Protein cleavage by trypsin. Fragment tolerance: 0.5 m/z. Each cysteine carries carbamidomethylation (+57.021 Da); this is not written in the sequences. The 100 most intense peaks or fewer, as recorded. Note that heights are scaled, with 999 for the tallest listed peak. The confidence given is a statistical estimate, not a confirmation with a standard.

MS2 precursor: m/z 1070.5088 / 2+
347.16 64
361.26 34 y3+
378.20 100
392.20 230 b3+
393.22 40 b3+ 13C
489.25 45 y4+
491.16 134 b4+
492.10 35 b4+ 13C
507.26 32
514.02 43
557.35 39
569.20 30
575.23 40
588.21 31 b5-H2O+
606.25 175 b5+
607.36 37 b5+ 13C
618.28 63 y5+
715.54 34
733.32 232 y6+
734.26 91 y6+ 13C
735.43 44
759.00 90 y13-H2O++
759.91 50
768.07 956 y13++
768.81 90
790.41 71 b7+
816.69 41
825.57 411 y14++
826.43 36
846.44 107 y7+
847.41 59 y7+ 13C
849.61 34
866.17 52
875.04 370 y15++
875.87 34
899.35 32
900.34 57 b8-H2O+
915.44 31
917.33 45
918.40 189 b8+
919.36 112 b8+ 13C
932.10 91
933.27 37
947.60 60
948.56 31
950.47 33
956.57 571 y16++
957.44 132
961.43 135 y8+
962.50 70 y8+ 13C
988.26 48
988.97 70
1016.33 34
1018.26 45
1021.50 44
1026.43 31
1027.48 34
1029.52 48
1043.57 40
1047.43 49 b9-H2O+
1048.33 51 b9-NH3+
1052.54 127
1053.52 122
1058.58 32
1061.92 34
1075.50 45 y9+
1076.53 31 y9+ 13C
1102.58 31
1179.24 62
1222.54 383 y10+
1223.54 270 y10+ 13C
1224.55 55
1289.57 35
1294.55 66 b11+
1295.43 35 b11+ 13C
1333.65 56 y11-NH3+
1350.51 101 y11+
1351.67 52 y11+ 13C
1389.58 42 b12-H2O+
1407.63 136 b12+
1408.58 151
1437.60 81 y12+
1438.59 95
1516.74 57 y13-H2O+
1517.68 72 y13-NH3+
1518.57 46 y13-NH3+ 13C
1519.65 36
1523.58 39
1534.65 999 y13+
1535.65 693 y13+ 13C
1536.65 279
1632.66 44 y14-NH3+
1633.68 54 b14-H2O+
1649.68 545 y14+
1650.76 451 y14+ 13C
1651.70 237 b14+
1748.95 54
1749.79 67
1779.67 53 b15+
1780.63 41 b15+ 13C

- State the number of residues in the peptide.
  It contains 18 residues.

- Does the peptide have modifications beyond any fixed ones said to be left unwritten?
  Modifications to report: none.

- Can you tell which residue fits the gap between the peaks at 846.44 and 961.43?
  For a gap of 114.99, the match is aspartate (D), with residue mass 115.03.

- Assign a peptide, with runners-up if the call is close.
  DLYVDPSQFNDIDEQTIK
P(correct): 0.98
Alternatives: none found

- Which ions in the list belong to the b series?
  b3, b4, b5, b7, b8, b11, b12, b14 and b15.